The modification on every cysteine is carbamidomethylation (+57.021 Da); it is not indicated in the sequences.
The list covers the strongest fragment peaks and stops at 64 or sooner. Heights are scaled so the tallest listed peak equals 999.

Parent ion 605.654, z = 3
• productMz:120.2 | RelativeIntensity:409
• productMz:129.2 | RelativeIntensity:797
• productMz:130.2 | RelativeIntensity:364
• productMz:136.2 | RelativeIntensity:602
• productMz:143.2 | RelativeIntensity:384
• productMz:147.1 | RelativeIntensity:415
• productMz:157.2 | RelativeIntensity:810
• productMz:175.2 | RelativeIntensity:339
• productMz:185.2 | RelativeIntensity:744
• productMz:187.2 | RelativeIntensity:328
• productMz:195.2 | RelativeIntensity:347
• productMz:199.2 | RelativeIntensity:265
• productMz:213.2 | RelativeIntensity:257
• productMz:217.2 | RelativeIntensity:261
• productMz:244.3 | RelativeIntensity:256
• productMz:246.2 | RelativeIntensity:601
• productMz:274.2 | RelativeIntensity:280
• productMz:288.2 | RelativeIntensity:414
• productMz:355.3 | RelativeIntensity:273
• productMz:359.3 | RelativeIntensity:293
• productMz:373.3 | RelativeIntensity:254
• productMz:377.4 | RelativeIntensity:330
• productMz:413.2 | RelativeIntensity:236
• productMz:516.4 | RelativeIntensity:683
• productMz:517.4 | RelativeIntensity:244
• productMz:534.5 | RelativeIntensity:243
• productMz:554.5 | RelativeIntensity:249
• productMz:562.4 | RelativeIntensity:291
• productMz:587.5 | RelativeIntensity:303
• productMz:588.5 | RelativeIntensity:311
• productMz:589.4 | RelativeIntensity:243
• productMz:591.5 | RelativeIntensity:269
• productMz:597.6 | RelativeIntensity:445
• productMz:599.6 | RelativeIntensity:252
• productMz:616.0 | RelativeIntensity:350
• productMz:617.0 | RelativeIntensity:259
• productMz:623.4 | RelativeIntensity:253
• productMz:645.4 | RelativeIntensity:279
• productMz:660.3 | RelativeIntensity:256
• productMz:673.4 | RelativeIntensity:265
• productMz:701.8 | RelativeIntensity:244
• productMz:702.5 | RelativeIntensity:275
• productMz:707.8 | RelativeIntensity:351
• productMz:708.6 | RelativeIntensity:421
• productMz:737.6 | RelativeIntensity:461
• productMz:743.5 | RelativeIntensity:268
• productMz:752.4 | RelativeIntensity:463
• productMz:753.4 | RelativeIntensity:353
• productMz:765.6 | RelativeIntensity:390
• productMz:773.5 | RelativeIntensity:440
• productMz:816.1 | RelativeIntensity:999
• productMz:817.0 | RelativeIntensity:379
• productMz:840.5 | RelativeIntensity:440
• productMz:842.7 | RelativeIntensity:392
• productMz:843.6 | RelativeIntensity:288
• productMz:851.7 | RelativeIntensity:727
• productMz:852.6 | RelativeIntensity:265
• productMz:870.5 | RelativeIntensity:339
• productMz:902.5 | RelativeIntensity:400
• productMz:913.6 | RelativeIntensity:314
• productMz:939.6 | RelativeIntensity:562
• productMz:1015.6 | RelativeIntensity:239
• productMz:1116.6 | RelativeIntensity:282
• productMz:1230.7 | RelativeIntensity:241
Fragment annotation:
147.1,y1
516.4,y5
645.4,y6
773.5,y7
902.5,y8
1015.6,y9
1116.6,y10
1230.7,y11
616.0,y11²⁺
707.8,y13²⁺
765.6,y14²⁺
816.1,y15²⁺
851.7,y16²⁺
185.2,b2
913.6,b9
129.2,y1-H2O
217.2,y2-NH3
274.2,y3-NH3
157.2,a2
373.3,a4 or y10³⁺
517.4,y5 iso1
Match: IATDALNTLEKEPQGSK (0.99)
Cleavages seen: 12 of 16; Taxon: Exaiptasia diaphana; Measured neutral mass: 1813.940 Da; Stretches of unproven order: A5-L6, P13-S16

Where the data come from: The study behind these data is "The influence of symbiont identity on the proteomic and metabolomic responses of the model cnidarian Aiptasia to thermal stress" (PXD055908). Source species: Exaiptasia diaphana. The sample: material: host tissue fraction (symbionts removed). The protein sample was treated with trypsin for digestion. Spectra were acquired by HCD fragmentation; the instrument was Orbitrap Fusion Lumos. Low-resolution MS/MS; allow 0.5 m/z on fragment masses.